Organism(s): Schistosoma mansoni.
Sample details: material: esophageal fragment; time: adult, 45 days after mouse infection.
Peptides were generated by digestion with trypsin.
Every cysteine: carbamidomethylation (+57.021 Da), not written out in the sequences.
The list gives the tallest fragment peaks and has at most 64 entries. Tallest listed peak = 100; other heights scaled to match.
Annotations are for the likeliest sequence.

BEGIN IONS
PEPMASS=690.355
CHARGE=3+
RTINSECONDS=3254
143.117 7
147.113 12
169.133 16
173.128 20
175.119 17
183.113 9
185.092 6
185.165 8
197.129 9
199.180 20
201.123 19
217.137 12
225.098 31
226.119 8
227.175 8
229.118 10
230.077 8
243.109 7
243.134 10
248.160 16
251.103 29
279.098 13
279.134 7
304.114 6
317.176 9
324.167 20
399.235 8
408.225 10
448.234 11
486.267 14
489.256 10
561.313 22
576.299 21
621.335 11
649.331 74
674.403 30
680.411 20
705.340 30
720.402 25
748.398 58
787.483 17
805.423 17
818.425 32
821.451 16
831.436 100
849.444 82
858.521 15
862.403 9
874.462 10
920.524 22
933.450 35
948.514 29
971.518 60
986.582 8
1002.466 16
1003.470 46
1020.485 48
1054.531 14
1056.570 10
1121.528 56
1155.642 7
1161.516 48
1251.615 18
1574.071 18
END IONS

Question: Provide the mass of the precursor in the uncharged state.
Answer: 2068.043 Da; that is (m/z − 1.00728) times 3.

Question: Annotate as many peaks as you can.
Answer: y1 at 147.113 | y2 at 248.160 | y5 at 576.299 | y6 at 705.340 | y7 at 818.425 | y8 at 933.450 | y9 at 1020.485 | y10 at 1121.528 | b3 at 399.235 | b4 at 486.267 | b5 at 649.331 | b6 at 748.398 | b7 at 849.444 | b8 at 948.514 | b11 at 1251.615 | y9-H2O at 1002.466 | b7-H2O at 831.436 | a5 at 621.335 | a6 at 720.402 | a7 at 821.451 | a8 at 920.524 | internal-VT-CO at 173.128 | internal-VT-H2O at 183.113 | internal-VT at 201.123 | internal-DL at 229.118 | internal-ND at 230.077 | internal-LE at 243.134 | internal-SY at 251.103 | internal-TSD at 304.114

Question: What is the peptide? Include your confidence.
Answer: RLESYVTVTSDLENDVTK (confidence 0.90)

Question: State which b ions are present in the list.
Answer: b3, b4, b5, b6, b7, b8 and b11.

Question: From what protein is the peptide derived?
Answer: Tyrosinase_Cu-bd domain-containing protein (A0A5K4F665), residues 2255 to 2272 (not unique: other genes encoding it, 1).